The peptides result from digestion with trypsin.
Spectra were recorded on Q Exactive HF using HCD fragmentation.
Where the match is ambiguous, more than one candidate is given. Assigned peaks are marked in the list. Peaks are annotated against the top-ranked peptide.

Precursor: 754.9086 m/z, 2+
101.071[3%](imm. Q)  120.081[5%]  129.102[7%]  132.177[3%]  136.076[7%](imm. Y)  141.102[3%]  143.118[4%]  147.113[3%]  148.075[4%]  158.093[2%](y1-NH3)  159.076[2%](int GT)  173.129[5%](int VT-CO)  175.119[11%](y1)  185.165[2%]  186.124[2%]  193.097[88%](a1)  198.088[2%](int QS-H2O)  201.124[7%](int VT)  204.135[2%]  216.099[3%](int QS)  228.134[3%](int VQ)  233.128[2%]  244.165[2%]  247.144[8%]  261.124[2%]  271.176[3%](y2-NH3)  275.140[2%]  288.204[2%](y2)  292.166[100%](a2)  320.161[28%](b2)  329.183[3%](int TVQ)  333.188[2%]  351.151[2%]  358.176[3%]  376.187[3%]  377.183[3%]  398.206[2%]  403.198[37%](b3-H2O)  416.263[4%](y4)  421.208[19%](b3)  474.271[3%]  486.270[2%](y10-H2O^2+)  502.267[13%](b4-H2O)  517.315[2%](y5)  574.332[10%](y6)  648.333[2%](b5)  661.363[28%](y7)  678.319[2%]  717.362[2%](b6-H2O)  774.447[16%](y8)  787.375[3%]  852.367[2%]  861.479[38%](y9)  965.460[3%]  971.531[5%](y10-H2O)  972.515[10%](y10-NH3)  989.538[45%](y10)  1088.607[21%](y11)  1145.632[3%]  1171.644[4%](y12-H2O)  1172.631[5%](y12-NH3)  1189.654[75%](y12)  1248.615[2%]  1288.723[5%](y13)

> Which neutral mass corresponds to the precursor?
The neutral mass is 1507.803 Da, from (m/z − 1.00728) × 2.

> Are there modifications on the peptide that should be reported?
Yes (carbamidomethylation on the N-terminus).

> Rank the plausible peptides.
[+57.0215]-YVTVQSISGTGALR - 0.85